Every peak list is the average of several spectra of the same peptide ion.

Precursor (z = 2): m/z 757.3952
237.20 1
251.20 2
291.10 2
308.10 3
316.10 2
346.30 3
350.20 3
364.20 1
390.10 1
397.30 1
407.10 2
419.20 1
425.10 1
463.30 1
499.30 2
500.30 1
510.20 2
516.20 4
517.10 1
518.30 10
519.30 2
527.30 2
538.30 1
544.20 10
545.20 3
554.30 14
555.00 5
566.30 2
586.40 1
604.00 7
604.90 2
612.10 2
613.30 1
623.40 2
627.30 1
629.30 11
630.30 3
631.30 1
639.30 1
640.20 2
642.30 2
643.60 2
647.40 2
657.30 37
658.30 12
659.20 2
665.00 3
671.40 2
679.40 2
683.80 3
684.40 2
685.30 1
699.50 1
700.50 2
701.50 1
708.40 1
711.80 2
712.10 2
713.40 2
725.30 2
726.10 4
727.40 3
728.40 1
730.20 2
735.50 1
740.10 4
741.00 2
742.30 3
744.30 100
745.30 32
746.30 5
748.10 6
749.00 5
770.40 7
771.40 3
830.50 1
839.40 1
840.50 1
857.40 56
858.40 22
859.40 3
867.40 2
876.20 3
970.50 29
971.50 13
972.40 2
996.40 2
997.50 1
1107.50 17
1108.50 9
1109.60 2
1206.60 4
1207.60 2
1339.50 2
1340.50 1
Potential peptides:
* FC[+57.0215]VHLIPETLER - 99%
Intensity explained: 77%; Backbone bonds with an ion: 8 of 11; From protein: Riboflavin synthase (ribC, P0AFU8); Taxon: Escherichia coli; Order not fixed by the main ion series: P7-E8, T9-E11
Annotation: b2+ = 308.10, b3+ = 407.10, a4+ = 516.20, y4+ = 518.30, y4+ M+1 = 519.30, b4+ = 544.20, b4+ M+1 = 545.20, y9++ = 554.30, y10++ = 604.00, a5+ or y5-H2O+ = 629.30, b5-NH3+ = 640.20, b5+ = 657.30, b5+ M+1 = 658.30, y11++ = 683.80, y6-NH3+ = 727.40, y6-NH3+ M+1 = 728.40, y6+ = 744.30, y6+ M+1 = 745.30, b6+ = 770.40, b6+ M+1 = 771.40, y7+ = 857.40, y7+ M+1 = 858.40, y8+ = 970.50, y8+ M+1 = 971.50, b8+ = 996.40, b8+ M+1 = 997.50, y9+ = 1107.50, y9+ M+1 = 1108.50, y10+ = 1206.60, y10+ M+1 = 1207.60, b11+ = 1339.50, b11+ M+1 = 1340.50

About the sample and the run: The sample under study is from Escherichia coli. Fragmentation used: CID. MS2 resolution: low (0.5 m/z tolerance).